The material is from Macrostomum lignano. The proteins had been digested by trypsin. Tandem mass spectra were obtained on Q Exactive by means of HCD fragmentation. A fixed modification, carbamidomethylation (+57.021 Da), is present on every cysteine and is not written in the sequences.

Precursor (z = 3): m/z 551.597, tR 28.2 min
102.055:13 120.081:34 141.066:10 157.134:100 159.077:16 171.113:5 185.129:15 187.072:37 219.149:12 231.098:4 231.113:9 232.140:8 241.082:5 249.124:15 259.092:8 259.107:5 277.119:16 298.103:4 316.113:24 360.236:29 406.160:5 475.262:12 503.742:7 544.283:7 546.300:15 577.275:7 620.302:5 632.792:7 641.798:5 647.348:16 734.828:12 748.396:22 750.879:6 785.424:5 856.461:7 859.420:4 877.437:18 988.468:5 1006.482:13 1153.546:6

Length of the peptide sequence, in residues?
15 amino acid residues.

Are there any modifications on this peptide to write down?
No modifications to list.

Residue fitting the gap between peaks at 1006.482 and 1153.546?
Between the peaks lies a gap of 147.064, matching phenylalanine (F), for which the residue mass is 147.068.

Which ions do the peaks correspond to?
102.055 -> imm(E), 120.081 -> imm(F), 157.134 -> a2, 159.077 -> int GE-28, 171.113 -> int LG, 185.129 -> b2, 187.072 -> int GE, 231.098 -> int ET, 241.082 -> int EE-18, 249.124 -> int EF-28, 259.092 -> int EE, 259.107 -> int EF-18, 277.119 -> int EF, 298.103 -> int GEE-18, 316.113 -> int GEE, 360.236 -> y3, 406.160 -> int EEF, 475.262 -> y4, 503.742 -> y9^2, 546.300 -> y5, 577.275 -> y10^2, 632.792 -> y11-18^2, 641.798 -> y11^2, 647.348 -> y6, 734.828 -> y13^2, 748.396 -> y7, 859.420 -> y8-18, 877.437 -> y8, 988.468 -> y9-18, 1006.482 -> y9, 1153.546 -> y10

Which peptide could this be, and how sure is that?
1. ALGEEFEETTADGRK	0.99

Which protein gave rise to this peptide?
FABP domain-containing protein (A0A1I8IW94), residues 256 to 270 (not unique: other genes encoding it, 1).

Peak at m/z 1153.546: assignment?
That peak, m/z 1153.546, is y10: the last 10 residues (FEETTADGRK), charge 1+.